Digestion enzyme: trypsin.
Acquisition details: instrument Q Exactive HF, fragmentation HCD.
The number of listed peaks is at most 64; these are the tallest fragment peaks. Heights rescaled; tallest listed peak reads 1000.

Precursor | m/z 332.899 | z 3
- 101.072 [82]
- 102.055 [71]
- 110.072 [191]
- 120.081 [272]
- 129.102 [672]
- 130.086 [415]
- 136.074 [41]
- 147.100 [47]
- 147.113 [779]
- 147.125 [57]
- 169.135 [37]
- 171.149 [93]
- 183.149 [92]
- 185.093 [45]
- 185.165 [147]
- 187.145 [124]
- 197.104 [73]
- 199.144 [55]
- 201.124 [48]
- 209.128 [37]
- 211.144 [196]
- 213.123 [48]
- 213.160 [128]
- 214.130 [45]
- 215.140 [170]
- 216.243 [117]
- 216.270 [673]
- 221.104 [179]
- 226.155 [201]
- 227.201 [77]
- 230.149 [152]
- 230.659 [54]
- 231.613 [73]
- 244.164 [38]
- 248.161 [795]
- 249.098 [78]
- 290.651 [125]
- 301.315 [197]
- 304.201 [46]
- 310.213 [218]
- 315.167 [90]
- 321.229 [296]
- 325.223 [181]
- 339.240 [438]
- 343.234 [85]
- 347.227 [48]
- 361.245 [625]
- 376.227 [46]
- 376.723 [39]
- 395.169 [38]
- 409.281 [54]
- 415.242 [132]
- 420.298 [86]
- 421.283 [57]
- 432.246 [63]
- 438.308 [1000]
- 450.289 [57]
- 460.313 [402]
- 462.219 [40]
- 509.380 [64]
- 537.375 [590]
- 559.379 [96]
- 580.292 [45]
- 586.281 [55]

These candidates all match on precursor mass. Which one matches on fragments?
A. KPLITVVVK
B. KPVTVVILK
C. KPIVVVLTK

Answer: C

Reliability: secure, 99%
Explained peaks:
y1-H2O 129.102
y1-NH3 130.086
y1 147.113
internal VV-CO 171.149
internal IV-CO 185.165
internal LT-CO 187.145
internal VV 199.144
b2-NH3 209.128
b4-NH3²⁺ 211.144
internal IV 213.160
internal LT 215.140
b2 226.155
y2-H2O 230.149
y4²⁺ 230.659
y2 248.161
b6-NH3²⁺ 310.213
b3-H2O 321.229
b3 339.240
y3-H2O 343.234
y3 361.245
internal PIVV 409.281
b4-H2O 420.298
b4-NH3 421.283
b4 438.308
y4 460.313
a5 509.380
b5 537.375
y5 559.379